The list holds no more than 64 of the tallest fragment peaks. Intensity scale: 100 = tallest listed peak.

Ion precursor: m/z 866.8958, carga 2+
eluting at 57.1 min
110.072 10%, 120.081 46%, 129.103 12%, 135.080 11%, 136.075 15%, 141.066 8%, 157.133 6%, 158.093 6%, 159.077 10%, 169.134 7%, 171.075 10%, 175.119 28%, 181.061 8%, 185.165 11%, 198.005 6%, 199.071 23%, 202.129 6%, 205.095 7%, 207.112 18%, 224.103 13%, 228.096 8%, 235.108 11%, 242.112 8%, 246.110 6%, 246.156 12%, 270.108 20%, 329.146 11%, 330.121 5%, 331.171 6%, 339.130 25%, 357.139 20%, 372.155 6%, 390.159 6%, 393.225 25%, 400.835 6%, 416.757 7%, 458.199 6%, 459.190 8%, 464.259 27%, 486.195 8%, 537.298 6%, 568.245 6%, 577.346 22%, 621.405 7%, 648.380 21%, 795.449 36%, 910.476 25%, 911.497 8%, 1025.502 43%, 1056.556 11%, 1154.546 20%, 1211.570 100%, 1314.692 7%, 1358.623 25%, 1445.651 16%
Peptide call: ESASFGEDDFALAFAR
ID confidence: high, 99%
Also possible: n/a
Chemical formula: C77H109N19O27
Calculated mass: 1731.7740 Da
Explained intensity: 69%
Backbone bonds with an ion: 13 of 15
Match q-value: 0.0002
Measured neutral mass: 1731.777 Da
Residues whose order the peaks leave open: E1-A3
Ions assigned: 175.119 y1, 246.156 y2, 393.225 y3, 464.259 y4, 577.346 y5, 648.380 y6, 795.449 y7, 910.476 y8, 1025.502 y9, 1154.546 y10, 1211.570 y11, 1358.623 y12, 1445.651 y13, 158.093 y1-NH3, 199.071 b2-H2O, 270.108 b3-H2O, 357.139 b4-H2O, 141.066 internal-SA-H2O, 159.077 internal-SA, 205.095 internal-FG, 207.112 internal-SF-CO, 228.096 internal-SAS-H2O, 235.108 internal-SF, 246.110 internal-SAS, 120.081 imm(F)

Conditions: The sample was digested using trypsin. Acquired on Q Exactive with HCD.